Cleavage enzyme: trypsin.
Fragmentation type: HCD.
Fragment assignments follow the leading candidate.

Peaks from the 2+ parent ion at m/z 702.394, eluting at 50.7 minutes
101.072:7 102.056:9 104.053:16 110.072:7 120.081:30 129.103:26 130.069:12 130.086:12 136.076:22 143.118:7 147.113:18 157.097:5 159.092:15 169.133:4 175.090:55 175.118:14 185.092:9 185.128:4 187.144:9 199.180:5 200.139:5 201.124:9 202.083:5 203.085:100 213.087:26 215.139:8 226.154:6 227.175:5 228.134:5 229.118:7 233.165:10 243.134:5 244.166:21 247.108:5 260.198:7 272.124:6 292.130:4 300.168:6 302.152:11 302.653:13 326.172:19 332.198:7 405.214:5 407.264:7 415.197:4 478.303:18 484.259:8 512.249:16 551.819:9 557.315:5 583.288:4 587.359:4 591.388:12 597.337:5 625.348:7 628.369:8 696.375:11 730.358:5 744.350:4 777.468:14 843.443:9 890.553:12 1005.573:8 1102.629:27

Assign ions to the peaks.
147.11 (y1), 260.20 (y2), 407.26 (y3), 478.30 (y4), 591.39 (y5), 777.47 (y6), 890.55 (y7), 1005.57 (y8), 1102.63 (y9), 551.82 (y9++), 203.09 (b2), 302.15 (b3), 129.10 (y1-H2O), 130.09 (y1-NH3), 175.09 (a2), 185.09 (internal PD-CO), 185.13 (internal IA), 201.12 (internal DL-CO), 213.09 (internal PD), 229.12 (internal DL), 300.17 (internal LW), 326.17 (internal PDL), 332.20 (internal IAF), 415.20 (internal DLW), 512.25 (internal PDLW), 696.38 (internal PDLWIA), 104.05 (imm M), 120.08 (imm F), 159.09 (imm W)

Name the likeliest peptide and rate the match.
MAVPDLWIAFLK
P(correct): 99%

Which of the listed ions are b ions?
b2 and b3.

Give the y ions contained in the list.
y1, y2, y3, y4, y5, y6, y7, y8 and y9.

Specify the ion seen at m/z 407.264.
The peak at m/z 407.264 is assigned to y3, which represents the last 3 residues (FLK), charge 1+.